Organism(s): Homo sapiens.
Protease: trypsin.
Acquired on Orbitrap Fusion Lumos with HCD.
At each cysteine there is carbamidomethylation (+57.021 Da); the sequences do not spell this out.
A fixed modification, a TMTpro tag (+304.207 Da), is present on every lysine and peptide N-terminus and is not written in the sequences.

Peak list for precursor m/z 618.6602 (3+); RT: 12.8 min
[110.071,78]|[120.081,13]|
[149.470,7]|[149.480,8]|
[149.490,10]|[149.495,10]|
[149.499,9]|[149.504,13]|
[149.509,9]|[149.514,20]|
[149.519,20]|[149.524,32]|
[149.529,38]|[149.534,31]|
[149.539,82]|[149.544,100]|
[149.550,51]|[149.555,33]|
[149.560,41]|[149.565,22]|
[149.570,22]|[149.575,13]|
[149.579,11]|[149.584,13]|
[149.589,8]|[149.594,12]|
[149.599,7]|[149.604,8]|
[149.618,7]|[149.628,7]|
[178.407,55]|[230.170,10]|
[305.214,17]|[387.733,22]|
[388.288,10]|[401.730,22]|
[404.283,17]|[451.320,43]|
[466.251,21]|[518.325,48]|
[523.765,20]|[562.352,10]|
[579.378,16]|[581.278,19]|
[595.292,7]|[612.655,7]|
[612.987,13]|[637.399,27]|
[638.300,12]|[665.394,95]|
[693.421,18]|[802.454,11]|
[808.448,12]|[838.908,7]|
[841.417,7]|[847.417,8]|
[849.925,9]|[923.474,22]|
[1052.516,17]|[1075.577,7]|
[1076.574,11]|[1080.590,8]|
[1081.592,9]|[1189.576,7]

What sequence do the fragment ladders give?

Given a precursor m/z of 618.6602 and a charge of 3+, the neutral mass equals 1852.959 Da.

y series | from C-terminus | start H2O + H+ (19.018):
y1 451.320: +432.302 = K(+304.21)
y2 579.378: +128.058 = Q
y3 693.421: +114.043 = N
y4 808.448: +115.027 = D
y5 923.474: +115.026 = D
y6 1052.516: +129.042 = E
y7 1189.576: +137.060 = H
Step from the last y ion to MH+: 664.39 = an open gap

b ions read from the N-terminal end; the starting point is a proton (1.007):
b1 404.283: +403.276 = V with the terminal +304.21
b2 518.325: +114.042 = N
b3 665.394: +147.069 = F
b4 802.454: +137.060 = H

The matched peptide is VNFHEDDNQK, calculated mass 1852.956 Da.

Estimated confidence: high, 99%
Labelled peaks:
ion	m/z
y1	451.320
y2	579.378
y3	693.421
y4	808.448
y5	923.474
y6	1052.516
y7	1189.576
y7^2+	595.292
b1	404.283
b2	518.325
b3	665.394
b4	802.454
b4^2+	401.730
b5^2+	466.251
b6^2+	523.765
b7^2+	581.278
b8^2+	638.300
y2-NH3	562.352
a3	637.399
precursor-H2O^3+	612.655
precursor-NH3^3+	612.987
H immonium	110.071
F immonium	120.081
whole tag	305.214